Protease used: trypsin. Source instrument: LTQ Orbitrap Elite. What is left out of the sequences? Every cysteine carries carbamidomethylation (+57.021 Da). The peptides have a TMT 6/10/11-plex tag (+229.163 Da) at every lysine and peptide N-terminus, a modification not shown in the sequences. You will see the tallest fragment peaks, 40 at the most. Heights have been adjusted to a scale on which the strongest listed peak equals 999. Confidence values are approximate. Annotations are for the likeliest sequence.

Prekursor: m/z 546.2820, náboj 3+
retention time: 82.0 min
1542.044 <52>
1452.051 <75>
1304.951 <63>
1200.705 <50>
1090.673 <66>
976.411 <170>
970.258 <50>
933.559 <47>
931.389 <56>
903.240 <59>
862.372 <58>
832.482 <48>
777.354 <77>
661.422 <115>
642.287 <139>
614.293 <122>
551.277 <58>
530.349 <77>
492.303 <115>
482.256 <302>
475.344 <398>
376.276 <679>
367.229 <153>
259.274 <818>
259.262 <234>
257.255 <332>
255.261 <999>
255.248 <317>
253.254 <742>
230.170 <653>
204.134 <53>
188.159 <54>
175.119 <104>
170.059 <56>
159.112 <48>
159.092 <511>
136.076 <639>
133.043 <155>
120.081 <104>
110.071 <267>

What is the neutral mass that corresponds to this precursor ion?
Result 1635.824 Da; calc: (m/z − 1.00728) × 3.

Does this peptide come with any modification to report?
No.

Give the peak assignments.
376.276	y1
475.344	y2
661.422	y3
832.482	y5
367.229	b1
482.256	b2
642.287	b3
862.372	b5
976.411	b6
614.293	a3
110.071	imm H
133.043	imm C(cam)
136.076	imm Y
159.092	imm W
230.170	intact tag

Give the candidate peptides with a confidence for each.
HDCYGNWVK
Probability: 99%
Other contenders: nothing close

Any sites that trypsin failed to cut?
No missed sites.